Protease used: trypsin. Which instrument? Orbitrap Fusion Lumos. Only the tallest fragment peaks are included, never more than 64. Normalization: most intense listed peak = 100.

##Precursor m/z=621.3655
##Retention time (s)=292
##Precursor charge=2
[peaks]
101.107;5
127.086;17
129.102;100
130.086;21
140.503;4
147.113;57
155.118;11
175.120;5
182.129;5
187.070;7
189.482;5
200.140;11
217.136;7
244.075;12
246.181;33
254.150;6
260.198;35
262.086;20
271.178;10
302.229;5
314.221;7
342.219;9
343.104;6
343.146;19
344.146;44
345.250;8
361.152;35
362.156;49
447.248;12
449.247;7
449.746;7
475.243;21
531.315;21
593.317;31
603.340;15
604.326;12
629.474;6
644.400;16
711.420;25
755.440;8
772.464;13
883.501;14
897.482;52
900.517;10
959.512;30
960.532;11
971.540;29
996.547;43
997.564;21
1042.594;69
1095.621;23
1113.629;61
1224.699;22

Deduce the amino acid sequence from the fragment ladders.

The precursor has m/z 621.3655 and charge 2+, which gives a neutral mass of 1240.716 Da.

Reading the y ions from the C-terminus, with water plus a proton (19.018) as the start:
y1 147.113: +128.095 = K
y2 246.181: +99.068 = V
y3 345.250: +99.069 = V
y? 531.315: +186.065 = a gap, perhaps W, or A + D, or E + G
y? 644.400: +113.085 = L/I
y? 772.464: +128.064 = Q
y? 900.517: +128.053 = Q
y? 971.540: +71.023 = A
y? 1042.594: +71.054 = A
y? 1113.629: +71.035 = A
From: last y ion; to: whole peptide (MH+); difference: 128.09 = K

The b series goes from the N-terminus, and its starting value is a proton (1.007):
b2 200.140: +199.133 = a gap, perhaps A + K
b3 271.178: +71.038 = A
b4 342.219: +71.041 = A
b? 711.420: +369.201 = a gap, left open
b? 897.482: +186.062 = a gap, perhaps W, or A + D, or E + G
b? 996.547: +99.065 = V
b? 1095.621: +99.074 = V
What remains between the final b ion and the whole peptide (MH+, less water)? 128.09 = K

Combined: KAAAQQL[gap 186.062]VVK. These steps give only the mass of each gap. L stands for leucine or isoleucine, which have the same mass.

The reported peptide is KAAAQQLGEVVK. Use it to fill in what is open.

- GE: calculated 186.064, observed 186.062
Calculated mass 1240.714 Da; observed 1240.716 Da.

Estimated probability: 0.99
Peaks accounted for:
129.102: y(1)-18
1042.594: y(10)
1113.629: y(11)
147.113: y(1)
897.482: b(9)
996.547: b(10)
246.181: y(2)
971.540: y(9)
711.420: b(7)
1095.621: b(11)
531.315: y(5)
130.086: y(1)-17
644.400: y(6)
883.501: y(8)-17
772.464: y(7)
200.140: b(2)
900.517: y(8)
271.178: b(3)
342.219: b(4)
755.440: y(7)-17
345.250: y(3)
449.746: b(9)^2 13C
449.247: b(9)^2
187.070: GE internal
314.221: a(4)
254.150: b(3)-17
182.129: b(2)-18
101.107: a(1)